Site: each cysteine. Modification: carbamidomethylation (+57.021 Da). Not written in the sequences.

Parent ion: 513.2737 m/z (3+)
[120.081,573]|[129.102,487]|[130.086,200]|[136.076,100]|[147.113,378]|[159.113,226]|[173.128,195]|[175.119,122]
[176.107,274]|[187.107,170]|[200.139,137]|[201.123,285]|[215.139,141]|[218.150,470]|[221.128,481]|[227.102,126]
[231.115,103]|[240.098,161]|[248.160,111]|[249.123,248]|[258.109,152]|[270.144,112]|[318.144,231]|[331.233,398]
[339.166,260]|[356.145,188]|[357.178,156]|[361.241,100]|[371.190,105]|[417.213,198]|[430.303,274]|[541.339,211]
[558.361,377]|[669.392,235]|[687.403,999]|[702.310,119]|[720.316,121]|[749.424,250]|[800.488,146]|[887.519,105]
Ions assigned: y1 147.113, y2 218.150, y3 331.233, y4 430.303, y5 558.361, y6 687.403, y7 800.488, y8 887.519, b2 249.123, y1-H2O 129.102, y1-NH3 130.086, y2-H2O 200.139, y2-NH3 201.123, y5-NH3 541.339, y6-H2O 669.392, b2-H2O 231.115, b3-H2O 318.144, b4-H2O 417.213, b7-H2O 720.316, a2 221.128, int. SV-CO 159.113, int. SV 187.107, int. EQ-H2O 240.098, int. EQ 258.109, int. EQV-H2O 339.166, int. EQV 357.178, int. LEQ 371.190, immonium F 120.081
Ranking:
* FTSVTDSLEQVLAK, probability 0.99
Calculated monoisotopic mass: 1536.8035 Da | Mass error: -2.8 ppm | Cleavages seen: 9 of 13 | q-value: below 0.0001 | Protein's organism: Mus musculus

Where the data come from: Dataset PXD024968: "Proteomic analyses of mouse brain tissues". The sample analysed here came from Mus musculus. Digestion: trypsin. Precursors were fragmented using HCD; instrument: Q Exactive HF.